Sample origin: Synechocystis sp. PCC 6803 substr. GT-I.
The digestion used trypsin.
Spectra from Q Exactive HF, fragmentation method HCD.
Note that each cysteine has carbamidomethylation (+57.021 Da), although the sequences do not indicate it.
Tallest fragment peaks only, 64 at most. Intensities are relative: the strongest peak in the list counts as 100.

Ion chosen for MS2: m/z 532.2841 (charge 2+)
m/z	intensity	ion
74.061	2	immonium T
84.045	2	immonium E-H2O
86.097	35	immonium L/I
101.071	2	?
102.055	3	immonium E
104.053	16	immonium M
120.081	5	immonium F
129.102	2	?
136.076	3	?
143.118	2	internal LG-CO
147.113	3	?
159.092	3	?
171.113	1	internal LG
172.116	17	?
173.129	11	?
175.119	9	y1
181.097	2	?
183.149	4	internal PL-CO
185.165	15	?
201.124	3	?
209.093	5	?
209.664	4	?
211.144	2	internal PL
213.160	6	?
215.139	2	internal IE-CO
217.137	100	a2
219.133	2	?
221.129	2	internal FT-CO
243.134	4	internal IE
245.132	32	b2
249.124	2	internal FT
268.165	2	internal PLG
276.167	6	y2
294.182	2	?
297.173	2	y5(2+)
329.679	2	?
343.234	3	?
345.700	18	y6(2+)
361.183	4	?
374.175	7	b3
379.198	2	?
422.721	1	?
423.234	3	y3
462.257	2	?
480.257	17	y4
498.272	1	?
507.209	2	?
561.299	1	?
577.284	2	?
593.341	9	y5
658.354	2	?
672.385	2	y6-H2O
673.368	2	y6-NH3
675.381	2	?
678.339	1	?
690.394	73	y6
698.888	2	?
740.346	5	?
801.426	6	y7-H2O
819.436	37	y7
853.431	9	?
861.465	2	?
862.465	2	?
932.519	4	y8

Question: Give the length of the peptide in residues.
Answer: Number of residues: 9.

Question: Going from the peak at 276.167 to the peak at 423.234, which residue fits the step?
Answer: The spacing comes out at 147.067. That corresponds to phenylalanine (F), residue mass 147.068.

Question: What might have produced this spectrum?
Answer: MIEPLGFTR [99%]

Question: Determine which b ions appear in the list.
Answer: b2 and b3.

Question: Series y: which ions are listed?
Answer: y1, y2, y3, y4, y5, y6, y7 and y8.